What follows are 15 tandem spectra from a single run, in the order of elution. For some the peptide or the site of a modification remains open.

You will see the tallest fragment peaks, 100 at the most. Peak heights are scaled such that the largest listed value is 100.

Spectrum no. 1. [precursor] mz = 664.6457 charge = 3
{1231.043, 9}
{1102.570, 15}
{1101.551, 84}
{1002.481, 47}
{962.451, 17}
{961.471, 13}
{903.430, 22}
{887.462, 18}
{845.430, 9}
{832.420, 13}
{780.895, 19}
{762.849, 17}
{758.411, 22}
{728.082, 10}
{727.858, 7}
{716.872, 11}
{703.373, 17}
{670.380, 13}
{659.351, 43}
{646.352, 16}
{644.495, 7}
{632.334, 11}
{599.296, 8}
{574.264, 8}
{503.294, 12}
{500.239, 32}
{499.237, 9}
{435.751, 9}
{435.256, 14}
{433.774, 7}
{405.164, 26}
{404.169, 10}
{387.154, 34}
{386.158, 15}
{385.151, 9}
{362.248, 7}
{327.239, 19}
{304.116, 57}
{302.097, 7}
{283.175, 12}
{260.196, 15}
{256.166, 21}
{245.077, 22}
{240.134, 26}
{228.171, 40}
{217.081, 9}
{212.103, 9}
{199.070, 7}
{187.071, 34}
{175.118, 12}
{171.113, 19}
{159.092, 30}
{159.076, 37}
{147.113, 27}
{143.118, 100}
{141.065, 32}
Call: GEDEEENNLEVRETSIK via the M+1 peak
Chance of being right: 75%
Explained peaks: 147.113 y1 | 159.076 a2 | 187.071 b2 | 260.196 y2 | 302.097 b3 | 780.895 y13 2+

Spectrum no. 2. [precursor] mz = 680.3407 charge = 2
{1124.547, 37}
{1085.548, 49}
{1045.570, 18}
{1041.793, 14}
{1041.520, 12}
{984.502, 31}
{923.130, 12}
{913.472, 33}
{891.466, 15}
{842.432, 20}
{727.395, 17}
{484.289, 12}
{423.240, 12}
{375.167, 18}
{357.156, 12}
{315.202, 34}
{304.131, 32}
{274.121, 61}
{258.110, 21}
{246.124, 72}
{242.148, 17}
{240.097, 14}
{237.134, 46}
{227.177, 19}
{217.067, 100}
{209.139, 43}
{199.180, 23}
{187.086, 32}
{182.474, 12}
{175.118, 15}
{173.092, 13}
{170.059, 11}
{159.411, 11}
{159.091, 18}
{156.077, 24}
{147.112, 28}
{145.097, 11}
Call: SWTAADTAAHISK via the M+1 peak
Chance of being right: 99%
Explained peaks: 147.112 y1 | 159.091 imm. W | 246.124 a2 | 258.110 int. AAD | 274.121 b2 | 357.156 b3-H2O | 375.167 b3 | 484.289 y4 | 842.432 y8 | 913.472 y9 | 984.502 y10 | 1085.548 y11

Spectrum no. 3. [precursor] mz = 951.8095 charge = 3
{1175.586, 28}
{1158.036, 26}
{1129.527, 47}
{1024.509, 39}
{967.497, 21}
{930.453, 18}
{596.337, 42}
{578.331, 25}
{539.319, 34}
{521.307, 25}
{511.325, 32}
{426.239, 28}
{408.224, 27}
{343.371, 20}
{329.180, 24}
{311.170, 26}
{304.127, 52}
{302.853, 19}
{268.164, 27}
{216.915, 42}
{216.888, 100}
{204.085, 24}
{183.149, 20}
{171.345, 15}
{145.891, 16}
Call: GLTGPIGPP(ox)GPAGAP(ox)GDKGEAGPSGPAGPTGAR
Chance of being right: 25%
Explained peaks: 268.164 int. GPI | 311.170 b4-H2O | 329.180 b4 | 408.224 b5-H2O | 426.239 b5 | 521.307 b6-H2O | 539.319 b6 | 578.331 b7-H2O | 596.337 b7 | 967.497 y11 | 1024.509 y12 | 1129.527 y26 2+ | 1158.036 y27 2+

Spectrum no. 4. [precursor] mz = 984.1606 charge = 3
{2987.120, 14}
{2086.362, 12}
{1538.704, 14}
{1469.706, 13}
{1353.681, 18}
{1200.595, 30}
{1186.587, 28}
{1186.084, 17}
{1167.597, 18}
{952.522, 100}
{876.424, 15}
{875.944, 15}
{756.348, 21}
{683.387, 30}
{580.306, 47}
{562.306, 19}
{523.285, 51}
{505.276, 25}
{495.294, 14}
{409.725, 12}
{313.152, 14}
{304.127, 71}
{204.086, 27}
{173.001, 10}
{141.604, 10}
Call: GPTGPIGPP(ox)GPAGQPGDKGESGAP(ox)GVP(ox)GIAGPR
Chance of being right: 30%
Explained peaks: 313.152 b4 | 495.294 a6 | 505.276 b6-H2O | 523.285 b6 | 562.306 b7-H2O | 580.306 b7 | 683.387 y7 | 875.944 y19 2+ | 952.522 y10 | 1167.597 y13 | 1186.084 y26 2+ | 1186.587 y26 2+ iso1 | 1200.595 b14 | 1353.681 y15 | 1469.706 b17

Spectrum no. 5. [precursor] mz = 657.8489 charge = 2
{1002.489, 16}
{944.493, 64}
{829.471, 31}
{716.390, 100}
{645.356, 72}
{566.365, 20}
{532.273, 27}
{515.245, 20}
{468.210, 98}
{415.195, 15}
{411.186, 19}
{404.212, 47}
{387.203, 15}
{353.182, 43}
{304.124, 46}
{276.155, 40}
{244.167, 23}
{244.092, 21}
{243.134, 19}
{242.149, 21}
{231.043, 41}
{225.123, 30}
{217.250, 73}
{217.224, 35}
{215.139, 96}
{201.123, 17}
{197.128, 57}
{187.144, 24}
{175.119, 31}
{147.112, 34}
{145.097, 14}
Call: ELQDLALQGAKE
Chance of being right: 99%
Explained peaks: 215.139 a2 | 225.123 b2-H2O | 242.149 int. LQ | 243.134 b2 | 244.092 int. QD | 276.155 y2 | 353.182 b3-H2O | 404.212 y4 | 468.210 b4-H2O | 515.245 y5-NH3 | 532.273 y5 | 645.356 y6 | 716.390 y7 | 829.471 y8 | 944.493 y9

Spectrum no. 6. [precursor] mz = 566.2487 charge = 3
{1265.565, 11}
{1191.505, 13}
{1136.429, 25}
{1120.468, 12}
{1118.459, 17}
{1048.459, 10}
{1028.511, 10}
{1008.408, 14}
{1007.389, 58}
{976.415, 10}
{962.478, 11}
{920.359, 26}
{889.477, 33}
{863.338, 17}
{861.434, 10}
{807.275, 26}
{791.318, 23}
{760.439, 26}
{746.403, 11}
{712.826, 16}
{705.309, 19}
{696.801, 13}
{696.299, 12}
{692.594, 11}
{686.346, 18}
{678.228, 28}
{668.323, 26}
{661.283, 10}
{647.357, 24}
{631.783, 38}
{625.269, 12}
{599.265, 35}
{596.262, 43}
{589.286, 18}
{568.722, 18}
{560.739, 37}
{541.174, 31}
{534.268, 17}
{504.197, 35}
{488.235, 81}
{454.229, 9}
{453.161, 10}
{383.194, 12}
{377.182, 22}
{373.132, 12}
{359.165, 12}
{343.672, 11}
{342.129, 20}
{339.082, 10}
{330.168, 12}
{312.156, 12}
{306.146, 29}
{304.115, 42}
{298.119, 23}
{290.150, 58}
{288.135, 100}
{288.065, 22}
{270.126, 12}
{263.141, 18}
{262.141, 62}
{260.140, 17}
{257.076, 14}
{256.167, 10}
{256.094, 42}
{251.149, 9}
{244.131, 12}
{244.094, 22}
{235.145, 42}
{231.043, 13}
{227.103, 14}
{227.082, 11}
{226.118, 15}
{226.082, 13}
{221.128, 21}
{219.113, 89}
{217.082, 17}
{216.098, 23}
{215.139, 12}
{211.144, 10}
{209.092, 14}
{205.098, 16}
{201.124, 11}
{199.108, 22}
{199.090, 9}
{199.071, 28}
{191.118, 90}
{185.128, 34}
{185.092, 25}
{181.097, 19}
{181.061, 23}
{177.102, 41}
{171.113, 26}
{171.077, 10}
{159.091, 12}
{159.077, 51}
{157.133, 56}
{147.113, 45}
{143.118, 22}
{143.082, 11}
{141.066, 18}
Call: GTFAALSELHC(gsh)DK
Chance of being right: 85%
Explained peaks: 141.066 b2-H2O | 147.113 y1 | 159.077 b2 | 244.131 y2-H2O | 262.141 y2 | 288.135 b3-H2O | 306.146 b3 | 377.182 b4 | 568.722 y7 2+ | 625.269 y8 2+ | 696.299 y10 2+ | 696.801 y10 2+ iso1 | 807.275 y4 | 920.359 y5 | 1136.429 y7

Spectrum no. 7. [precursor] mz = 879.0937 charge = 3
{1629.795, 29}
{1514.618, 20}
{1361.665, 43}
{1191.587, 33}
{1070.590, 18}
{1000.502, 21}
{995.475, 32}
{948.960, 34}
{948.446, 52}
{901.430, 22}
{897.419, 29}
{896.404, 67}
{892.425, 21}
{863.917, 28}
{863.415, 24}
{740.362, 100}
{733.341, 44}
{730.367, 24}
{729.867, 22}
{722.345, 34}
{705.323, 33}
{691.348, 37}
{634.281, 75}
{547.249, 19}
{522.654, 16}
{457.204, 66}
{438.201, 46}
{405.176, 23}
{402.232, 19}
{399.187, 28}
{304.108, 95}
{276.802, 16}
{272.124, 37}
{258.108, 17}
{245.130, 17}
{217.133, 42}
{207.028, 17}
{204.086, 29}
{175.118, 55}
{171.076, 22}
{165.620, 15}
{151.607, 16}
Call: DGVGQP(ox)GLP(ox)GPP(ox)GPP(ox)GPVVYVSEQDR
Chance of being right: 70%
Explained peaks: 171.076 int. P(ox)G | 175.118 y1 | 258.108 int. EQ | 272.124 b3 | 457.204 b5 | 547.249 y4 | 634.281 y5 | 722.345 b8-H2O | 729.867 y13 2+ | 730.367 y13 2+ iso1 | 733.341 y6 | 740.362 b8 | 863.415 y16 2+ | 863.917 y16 2+ iso1 | 892.425 b10-H2O | 896.404 y7 | 948.446 y18 2+ | 995.475 y8 | 1191.587 y10 | 1361.665 y12

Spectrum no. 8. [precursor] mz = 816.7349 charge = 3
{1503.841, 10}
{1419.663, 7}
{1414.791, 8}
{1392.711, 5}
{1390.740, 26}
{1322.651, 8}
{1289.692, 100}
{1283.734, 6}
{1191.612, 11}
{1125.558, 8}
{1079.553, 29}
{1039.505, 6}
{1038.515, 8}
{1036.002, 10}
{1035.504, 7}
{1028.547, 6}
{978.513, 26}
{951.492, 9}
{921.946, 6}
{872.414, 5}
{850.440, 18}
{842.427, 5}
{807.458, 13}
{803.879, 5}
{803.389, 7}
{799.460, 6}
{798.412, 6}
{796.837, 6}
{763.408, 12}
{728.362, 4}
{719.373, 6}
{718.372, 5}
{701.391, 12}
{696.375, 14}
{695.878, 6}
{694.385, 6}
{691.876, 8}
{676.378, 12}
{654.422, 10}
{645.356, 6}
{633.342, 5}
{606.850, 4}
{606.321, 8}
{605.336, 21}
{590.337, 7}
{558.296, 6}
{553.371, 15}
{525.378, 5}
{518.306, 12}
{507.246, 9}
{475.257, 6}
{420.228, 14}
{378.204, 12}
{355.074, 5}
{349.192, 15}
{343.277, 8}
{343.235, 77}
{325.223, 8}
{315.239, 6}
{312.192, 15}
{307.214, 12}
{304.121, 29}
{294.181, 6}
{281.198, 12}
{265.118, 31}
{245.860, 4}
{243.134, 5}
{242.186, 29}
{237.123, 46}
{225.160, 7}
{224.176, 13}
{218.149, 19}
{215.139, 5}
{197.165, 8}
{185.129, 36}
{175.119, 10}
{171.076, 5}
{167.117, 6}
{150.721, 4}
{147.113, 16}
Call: TYLEVVHSVYMSSTSSASGTGRK via the M+1 peak
Chance of being right: 99%
Explained peaks: 147.113 y1 | 237.123 a2 | 265.118 b2 | 378.204 b3 | 507.246 b4 | 518.306 y5 | 605.336 y6 | 606.321 b5 | 676.378 y7 | 728.362 y21 3+ | 763.408 y8 | 803.389 y16 2+ | 850.440 y9 | 921.946 b17 2+ | 951.492 y10 | 1028.547 b9 | 1035.504 y20 2+ | 1036.002 y20 2+ iso1 | 1038.515 y11 | 1125.558 y12 | 1191.612 b10 | 1322.651 b11 | 1419.663 y14

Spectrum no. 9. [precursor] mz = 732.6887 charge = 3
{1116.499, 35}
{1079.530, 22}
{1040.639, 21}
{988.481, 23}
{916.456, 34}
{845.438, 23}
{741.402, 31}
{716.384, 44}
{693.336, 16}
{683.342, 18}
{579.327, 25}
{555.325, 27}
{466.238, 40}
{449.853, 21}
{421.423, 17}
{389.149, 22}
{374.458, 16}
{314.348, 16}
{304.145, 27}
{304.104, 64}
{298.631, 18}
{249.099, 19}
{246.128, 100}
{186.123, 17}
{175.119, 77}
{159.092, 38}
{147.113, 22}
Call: RVAEVWMDEYAEHIYQR via the M+1 peak
Chance of being right: 90%
Explained peaks: 159.092 imm. W | 175.119 y1 | 466.238 y3 | 555.325 b5 | 579.327 y4 | 716.384 y5 | 741.402 b6 | 845.438 y6 | 916.456 y7 | 1079.530 y8 | 1116.499 b9

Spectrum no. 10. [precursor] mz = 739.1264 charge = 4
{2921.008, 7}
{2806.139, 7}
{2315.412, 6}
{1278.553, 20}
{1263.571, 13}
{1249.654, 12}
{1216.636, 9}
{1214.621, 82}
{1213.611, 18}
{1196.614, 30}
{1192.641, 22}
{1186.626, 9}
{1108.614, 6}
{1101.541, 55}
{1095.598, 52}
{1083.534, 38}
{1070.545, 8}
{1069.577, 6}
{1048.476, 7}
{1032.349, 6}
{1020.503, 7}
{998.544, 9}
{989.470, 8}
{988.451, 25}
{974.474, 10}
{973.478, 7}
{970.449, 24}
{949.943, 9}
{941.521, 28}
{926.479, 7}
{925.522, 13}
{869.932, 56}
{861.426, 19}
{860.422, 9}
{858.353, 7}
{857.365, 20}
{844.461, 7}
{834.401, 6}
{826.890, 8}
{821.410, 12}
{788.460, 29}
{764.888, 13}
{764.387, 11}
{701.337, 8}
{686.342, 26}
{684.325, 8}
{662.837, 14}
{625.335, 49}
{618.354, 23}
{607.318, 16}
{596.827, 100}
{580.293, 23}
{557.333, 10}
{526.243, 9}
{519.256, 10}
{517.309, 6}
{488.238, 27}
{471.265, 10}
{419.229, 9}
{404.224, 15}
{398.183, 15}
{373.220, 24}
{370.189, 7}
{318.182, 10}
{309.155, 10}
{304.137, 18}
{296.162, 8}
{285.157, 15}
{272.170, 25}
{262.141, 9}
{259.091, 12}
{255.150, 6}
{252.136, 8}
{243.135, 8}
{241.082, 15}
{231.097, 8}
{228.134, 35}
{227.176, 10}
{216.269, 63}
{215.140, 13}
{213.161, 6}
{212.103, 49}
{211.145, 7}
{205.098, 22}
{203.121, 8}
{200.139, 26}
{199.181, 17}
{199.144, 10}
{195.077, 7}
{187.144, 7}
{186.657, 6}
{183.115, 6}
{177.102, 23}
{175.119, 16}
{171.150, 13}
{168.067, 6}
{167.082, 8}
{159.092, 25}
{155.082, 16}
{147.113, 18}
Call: EEETTRELLLPNWQGSGSHGLTITQR via the M+1 peak
Chance of being right: 99%
Explained peaks: 159.092 imm. W | 175.119 y1 | 231.097 a2 | 241.082 b2-H2O | 259.091 b2 | 398.183 int. PNW | 404.224 y3 | 517.309 y4 | 526.243 int. PNWQ | 580.293 y16 3+ | 607.318 y12 2+ | 618.354 y5 | 662.837 y13-NH3 2+ | 764.387 y14 2+ | 764.888 y14 2+ iso1 | 788.460 y7 | 821.410 y15 2+ | 857.365 b7-H2O | 858.353 b7-NH3 | 861.426 b14-H2O 2+ | 869.932 y16 2+ | 925.522 y8 | 926.479 y17 2+ | 970.449 b8-H2O | 988.451 b8 | 1069.577 y10 | 1083.534 b9-H2O | 1101.541 b9 | 1186.626 a10 | 1196.614 b10-H2O | 1213.611 y12 | 1214.621 b10

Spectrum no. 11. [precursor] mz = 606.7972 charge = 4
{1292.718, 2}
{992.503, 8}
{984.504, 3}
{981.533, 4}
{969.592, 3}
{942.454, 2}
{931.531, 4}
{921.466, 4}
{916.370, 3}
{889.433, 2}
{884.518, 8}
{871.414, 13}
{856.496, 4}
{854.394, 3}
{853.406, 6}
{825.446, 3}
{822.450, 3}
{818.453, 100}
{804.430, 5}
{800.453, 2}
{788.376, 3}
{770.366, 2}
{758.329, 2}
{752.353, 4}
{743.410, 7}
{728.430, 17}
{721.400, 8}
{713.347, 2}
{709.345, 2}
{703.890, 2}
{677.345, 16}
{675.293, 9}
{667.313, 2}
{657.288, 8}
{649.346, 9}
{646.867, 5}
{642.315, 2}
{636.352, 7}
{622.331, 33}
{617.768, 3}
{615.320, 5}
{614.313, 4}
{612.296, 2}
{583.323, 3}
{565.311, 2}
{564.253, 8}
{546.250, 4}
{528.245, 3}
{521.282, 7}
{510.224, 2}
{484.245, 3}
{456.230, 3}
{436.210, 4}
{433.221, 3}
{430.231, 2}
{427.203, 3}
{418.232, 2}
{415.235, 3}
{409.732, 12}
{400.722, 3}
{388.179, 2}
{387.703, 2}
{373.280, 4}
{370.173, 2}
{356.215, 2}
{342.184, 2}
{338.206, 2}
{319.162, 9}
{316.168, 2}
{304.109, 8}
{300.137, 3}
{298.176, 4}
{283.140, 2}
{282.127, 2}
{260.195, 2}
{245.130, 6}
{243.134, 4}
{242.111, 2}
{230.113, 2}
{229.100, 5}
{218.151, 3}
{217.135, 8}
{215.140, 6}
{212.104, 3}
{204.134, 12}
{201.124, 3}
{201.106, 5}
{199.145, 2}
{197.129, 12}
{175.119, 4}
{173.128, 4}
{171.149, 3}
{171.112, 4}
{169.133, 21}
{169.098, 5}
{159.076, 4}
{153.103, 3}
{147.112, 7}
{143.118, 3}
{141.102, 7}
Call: FREMIPFAVVGSDHEYQVN(deam)GK
Chance of being right: 99%
Explained peaks: 147.112 y1 | 201.106 y4-NH3 2+ | 204.134 y2 | 319.162 y3 | 387.703 b6 2+ | 418.232 y4 | 433.221 b3 | 546.250 b4-H2O | 564.253 b4 | 615.320 b11-H2O 2+ | 617.768 y11 2+ | 649.346 a5 | 667.313 y12 2+ | 677.345 b5 | 709.345 y6 | 752.353 y14 2+ | 921.466 b7 | 992.503 b8

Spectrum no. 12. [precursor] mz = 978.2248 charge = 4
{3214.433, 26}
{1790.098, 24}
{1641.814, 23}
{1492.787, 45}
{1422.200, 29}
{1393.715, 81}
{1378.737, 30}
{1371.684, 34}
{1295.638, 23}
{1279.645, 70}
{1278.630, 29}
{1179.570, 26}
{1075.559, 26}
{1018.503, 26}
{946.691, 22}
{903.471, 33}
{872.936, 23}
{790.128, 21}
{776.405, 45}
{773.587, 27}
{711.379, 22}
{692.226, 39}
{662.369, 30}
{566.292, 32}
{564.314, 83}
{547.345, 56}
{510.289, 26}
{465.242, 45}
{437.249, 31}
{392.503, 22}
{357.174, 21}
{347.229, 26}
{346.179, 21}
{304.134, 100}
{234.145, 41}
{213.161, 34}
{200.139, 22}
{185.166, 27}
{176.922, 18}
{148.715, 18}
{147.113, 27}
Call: VLSEHGFGLITTDIREGQTFYYAEDYHQQYLSK via the M+1 peak
Chance of being right: 90%
Explained peaks: 147.113 y1 | 185.166 a2 | 213.161 b2 | 234.145 y2 | 347.229 y3 | 510.289 y4 | 566.292 b5 | 903.471 y7 | 1422.200 b25 2+

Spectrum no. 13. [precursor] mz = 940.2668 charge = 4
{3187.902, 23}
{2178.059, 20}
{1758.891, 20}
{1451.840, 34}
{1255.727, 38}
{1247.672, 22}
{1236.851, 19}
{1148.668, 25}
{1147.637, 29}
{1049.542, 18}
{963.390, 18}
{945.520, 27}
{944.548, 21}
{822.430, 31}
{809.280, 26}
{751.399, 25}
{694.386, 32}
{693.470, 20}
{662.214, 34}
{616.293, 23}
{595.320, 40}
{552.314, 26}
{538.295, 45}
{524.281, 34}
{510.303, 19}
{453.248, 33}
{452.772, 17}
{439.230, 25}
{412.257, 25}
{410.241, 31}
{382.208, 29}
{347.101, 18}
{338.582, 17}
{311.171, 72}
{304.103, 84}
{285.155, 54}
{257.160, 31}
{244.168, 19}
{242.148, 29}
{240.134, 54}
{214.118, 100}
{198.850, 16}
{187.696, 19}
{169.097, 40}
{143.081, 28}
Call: AAAAPAAAVGAPSAEGSLPQPGVHNLPVPTLFGTVKPAPK via the M+1 peak
Chance of being right: 90%
Explained peaks: 143.081 b2 | 214.118 b3 | 240.134 int. AAP | 242.148 int. AAV | 244.168 y2 | 257.160 a4 | 285.155 b4 | 311.171 int. AAAP | 382.208 b5 | 410.241 int. PAAAV | 412.257 y4 | 453.248 b6 | 524.281 b7 | 595.320 b8 | 694.386 b9 | 751.399 b10 | 944.548 y9 | 1147.637 y22 2+ | 1255.727 y12 | 1451.840 y14

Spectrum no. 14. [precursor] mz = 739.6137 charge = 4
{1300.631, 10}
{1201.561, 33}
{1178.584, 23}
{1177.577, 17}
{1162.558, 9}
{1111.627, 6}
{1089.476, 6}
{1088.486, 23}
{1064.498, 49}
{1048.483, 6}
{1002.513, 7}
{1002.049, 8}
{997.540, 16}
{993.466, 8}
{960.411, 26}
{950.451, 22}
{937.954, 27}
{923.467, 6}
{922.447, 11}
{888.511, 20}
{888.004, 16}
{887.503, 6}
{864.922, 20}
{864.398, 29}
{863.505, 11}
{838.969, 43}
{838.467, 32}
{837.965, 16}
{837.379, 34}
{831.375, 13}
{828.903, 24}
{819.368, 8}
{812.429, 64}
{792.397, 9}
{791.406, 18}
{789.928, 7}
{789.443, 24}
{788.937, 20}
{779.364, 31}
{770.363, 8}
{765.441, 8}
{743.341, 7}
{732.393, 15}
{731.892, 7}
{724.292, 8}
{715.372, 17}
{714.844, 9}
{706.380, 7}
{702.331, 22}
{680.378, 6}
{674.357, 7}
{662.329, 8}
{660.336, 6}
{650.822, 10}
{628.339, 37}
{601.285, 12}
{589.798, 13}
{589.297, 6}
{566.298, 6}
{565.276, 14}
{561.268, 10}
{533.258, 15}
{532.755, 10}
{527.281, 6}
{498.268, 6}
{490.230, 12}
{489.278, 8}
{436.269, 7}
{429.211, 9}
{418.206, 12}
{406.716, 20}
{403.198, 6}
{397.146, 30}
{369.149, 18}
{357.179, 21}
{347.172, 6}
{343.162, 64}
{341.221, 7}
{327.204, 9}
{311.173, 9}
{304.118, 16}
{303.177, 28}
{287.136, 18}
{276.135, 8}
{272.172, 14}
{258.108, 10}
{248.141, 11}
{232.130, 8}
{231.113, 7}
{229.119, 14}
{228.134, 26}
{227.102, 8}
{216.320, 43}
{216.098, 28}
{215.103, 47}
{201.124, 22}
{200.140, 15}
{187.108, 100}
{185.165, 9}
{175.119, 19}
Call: no reliable match

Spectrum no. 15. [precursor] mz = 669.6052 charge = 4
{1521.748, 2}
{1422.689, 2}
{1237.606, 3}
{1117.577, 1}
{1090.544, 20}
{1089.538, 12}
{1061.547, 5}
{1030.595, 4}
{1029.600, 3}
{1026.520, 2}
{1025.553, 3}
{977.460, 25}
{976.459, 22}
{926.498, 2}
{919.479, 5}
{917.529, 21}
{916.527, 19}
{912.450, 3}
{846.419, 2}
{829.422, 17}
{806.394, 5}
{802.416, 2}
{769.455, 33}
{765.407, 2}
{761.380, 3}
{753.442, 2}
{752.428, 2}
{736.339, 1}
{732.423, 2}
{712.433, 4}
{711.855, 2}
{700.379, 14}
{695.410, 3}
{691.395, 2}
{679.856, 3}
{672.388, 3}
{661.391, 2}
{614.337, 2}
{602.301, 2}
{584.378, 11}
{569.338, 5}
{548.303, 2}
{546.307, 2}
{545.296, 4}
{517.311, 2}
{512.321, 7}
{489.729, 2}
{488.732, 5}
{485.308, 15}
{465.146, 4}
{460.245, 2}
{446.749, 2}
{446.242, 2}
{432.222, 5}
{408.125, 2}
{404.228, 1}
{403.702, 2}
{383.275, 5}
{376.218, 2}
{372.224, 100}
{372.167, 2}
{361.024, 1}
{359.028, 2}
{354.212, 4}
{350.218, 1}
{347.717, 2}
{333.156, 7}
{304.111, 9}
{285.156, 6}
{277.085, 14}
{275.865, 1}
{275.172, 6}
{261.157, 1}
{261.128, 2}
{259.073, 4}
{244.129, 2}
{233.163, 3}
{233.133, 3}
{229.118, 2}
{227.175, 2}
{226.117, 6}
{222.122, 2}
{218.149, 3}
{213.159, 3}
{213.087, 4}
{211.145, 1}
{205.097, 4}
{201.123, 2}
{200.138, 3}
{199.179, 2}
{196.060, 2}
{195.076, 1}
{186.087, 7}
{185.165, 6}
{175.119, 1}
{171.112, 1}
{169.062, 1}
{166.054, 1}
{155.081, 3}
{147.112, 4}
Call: VIHDHFGIVEGLMTTVH(cam)AITATQK
Chance of being right: 40%
Explained peaks: 147.112 y1 | 185.165 a2 | 213.159 b2 | 275.172 y2 | 350.218 b3 | 376.218 y3 | 403.702 b7 2+ | 460.245 b8 2+ | 548.303 y5 | 602.301 b5 | 614.337 y11 2+ | 661.391 y6 | 679.856 y12 2+ | 732.423 y7 | 806.394 b7 | 829.422 y15 2+ | 919.479 b8 | 926.498 y8

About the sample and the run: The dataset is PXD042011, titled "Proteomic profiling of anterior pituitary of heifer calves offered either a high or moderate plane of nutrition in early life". The sample is from Bos taurus. The study asks how an enhanced plane of nutrition in early life affects the anterior pituitary proteome of heifer calves. Calves were fed a high or moderate plane of nutrition from 3 to 21 weeks of age. Anterior pituitary tissue was then harvested for label-free proteomics. Sample details: material: anterior pituitary; time: 21 weeks of age. Cleaved with trypsin. Data were collected with HCD fragmentation on Q Exactive HF.